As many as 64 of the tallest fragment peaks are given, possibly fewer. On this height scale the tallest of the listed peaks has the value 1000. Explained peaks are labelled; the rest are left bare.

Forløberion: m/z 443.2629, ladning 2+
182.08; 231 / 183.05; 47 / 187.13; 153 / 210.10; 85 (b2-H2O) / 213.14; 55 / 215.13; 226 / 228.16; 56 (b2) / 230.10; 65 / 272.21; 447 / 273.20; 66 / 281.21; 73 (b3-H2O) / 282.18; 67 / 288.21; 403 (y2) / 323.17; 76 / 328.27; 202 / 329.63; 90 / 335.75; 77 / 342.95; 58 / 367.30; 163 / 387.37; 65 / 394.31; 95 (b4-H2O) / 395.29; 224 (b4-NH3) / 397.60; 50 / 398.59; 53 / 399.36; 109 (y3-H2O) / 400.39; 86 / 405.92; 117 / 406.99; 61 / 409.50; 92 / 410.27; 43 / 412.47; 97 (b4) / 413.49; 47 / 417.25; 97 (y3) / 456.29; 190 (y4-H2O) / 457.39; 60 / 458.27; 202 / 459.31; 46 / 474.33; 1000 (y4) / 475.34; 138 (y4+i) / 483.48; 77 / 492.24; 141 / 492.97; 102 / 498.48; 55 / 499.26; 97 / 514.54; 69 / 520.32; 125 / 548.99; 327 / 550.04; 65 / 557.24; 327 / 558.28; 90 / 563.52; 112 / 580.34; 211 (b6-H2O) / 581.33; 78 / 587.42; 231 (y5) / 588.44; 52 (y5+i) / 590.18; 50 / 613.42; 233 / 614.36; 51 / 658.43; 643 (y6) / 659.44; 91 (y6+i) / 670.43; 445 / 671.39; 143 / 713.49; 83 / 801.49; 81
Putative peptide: QVALGELR (very strong)
Elemental formula: C38H68N12O12; Monoisotopic mass: 884.5080 Da; Intensity explained: 40%; Bonds covered: 5 of 7; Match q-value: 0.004; Protein: E3 ubiquitin-protein ligase TRIM21 (TRIM21, P19474); Precursor neutral mass: 884.511 Da; Specificity: one end was not made by the enzyme; Residues the ladder does not order: Q1-V2, L7-R8

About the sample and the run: The sample was sourced from Homo sapiens. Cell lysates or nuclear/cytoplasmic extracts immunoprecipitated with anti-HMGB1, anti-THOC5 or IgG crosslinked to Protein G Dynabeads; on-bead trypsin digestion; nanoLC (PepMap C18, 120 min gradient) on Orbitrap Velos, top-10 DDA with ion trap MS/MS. Recorded for this sample: material: cancer cells. The digestion used trypsin. The fragmentation method was CID, and the measurements were made on LTQ Orbitrap Velos. Fragments were measured at unit resolution, so match them within 0.5 m/z.